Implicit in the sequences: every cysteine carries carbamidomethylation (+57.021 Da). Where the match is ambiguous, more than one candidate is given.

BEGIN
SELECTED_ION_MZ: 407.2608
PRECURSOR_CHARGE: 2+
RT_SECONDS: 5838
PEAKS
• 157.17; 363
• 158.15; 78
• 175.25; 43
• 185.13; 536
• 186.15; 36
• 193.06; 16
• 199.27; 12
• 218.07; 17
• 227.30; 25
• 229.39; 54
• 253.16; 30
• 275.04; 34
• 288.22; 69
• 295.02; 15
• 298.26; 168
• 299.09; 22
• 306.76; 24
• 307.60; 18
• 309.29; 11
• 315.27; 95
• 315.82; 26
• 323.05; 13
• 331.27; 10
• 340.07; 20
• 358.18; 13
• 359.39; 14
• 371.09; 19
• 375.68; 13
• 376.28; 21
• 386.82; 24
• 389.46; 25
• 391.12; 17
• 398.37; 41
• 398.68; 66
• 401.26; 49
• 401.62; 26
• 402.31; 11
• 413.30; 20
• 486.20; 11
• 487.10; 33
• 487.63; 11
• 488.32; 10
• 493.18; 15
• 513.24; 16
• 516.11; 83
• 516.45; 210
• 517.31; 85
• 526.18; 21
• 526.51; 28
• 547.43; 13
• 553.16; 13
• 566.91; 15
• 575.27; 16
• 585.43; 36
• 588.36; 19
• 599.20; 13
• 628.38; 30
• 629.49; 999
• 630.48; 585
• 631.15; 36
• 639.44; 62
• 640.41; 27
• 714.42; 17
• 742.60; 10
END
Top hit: AIIDLIR (fair); else ALLDLLR (speculative)
The sequence fits with Ile and with Leu.
Precursor neutral mass: 812.507 Da
Peak annotations, assuming the first: {"a2+": 157.17, "y1+": 175.25, "b2+": 185.13, "y2+": 288.22, "b3+": 298.26, "y5++": 315.27, "prec-H2O++": 398.37, "y3+": 401.26, "b4+": 413.30, "y4+": 516.45, "y4+ isotope": 517.31, "b5+": 526.51, "y5+": 629.49, "b6+": 639.44, "b6+ isotope": 640.41}

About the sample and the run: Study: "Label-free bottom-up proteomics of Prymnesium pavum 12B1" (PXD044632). The sample material stems from Prymnesium parvum. The sample: strain: 12B1; material: lyophilized cell pellet; extract: tryptic peptides (urea/SDS lysate). The digesting enzyme was trypsin. Fragmentation: CID; instrument: Orbitrap Fusion. Fragment tolerance: 0.5 m/z.